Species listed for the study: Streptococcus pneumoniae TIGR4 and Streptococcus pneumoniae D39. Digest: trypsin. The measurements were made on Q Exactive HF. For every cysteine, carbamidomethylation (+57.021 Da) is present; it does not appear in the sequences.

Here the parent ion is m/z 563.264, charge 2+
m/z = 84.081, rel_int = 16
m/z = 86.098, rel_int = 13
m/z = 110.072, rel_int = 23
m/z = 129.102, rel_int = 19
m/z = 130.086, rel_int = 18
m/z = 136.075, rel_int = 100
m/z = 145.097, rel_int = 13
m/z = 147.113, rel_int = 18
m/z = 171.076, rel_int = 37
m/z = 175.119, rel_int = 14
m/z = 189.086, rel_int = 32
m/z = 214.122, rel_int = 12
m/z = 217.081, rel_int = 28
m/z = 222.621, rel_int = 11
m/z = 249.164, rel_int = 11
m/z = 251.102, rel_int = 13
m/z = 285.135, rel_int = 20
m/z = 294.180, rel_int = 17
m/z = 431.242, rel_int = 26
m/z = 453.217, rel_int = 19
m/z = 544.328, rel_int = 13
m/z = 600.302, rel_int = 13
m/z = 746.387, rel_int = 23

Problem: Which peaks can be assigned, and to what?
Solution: 84.081 immonium K-NH3, 86.098 immonium L/I, 110.072 immonium H, 129.102 y1-H2O, 130.086 y1-NH3, 136.075 immonium Y, 147.113 y1, 189.086 a2, 217.081 b2, 251.102 internal-YS, 285.135 internal-HF, 294.180 y2, 431.242 y3, 544.328 y4, 746.387 y6

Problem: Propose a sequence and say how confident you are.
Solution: TDYSDIHFK
Assignment confidence: 0.99

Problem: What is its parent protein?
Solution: UDP-N-acetylglucosamine 2-epimerase (cps4L, A0A0H2UNJ4, Streptococcus pneumoniae), residues 5 to 13.

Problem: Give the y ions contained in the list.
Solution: y1, y2, y3, y4 and y6.